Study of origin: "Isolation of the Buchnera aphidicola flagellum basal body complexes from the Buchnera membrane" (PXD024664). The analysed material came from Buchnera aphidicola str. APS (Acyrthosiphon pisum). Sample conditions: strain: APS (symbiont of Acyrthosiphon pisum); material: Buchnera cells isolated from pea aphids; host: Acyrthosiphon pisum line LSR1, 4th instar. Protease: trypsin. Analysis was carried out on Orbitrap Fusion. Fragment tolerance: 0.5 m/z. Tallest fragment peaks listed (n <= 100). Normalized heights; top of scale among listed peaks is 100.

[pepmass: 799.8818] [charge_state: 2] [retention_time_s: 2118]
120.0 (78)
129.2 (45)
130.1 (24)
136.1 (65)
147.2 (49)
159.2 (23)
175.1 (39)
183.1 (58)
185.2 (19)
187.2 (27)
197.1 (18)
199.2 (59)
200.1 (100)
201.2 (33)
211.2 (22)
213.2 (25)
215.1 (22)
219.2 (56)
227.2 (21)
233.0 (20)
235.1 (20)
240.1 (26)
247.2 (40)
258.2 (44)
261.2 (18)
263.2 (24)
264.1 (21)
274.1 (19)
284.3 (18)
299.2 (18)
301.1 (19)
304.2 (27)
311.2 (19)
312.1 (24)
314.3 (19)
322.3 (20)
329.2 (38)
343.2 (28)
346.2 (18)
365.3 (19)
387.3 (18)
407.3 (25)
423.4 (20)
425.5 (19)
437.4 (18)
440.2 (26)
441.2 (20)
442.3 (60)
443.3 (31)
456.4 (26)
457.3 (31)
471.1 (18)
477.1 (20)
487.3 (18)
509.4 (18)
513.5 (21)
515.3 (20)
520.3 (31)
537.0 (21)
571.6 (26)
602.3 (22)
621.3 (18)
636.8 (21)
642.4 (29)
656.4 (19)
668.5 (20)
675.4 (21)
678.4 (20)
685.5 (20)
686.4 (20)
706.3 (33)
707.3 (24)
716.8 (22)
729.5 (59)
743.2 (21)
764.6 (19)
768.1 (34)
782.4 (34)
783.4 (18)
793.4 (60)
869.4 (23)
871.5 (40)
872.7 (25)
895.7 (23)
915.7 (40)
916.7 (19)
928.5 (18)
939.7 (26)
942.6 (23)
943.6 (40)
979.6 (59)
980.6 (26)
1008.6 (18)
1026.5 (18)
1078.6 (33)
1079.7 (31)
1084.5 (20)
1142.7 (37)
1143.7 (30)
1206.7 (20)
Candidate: AQEQYWSGELM[+15.9949]IK
Probability: 99%
Modified residues: oxidation on M11; Calculated monoisotopic mass: 1597.7446 Da; Mass error: +2.8 ppm; Share of listed intensity explained: 29%; Measured neutral mass: 1597.749 Da; Order not fixed by the main ion series: G8-E9, M11-I12
What each peak is:
mz,ion
147.2,y1
407.3,y3
520.3,y4
706.3,y6
793.4,y7
979.6,y8
1142.7,y9
764.6,y12++
200.1,b2
329.2,b3
457.3,b4
129.2,y1-H2O
183.1,b2-NH3
311.2,b3-H2O
312.1,b3-NH3
440.2,b4-NH3
602.3,b5-H2O
301.1,a3
136.1,imm. Y
159.2,imm. W
980.6,y8 iso1
1143.7,y9 iso1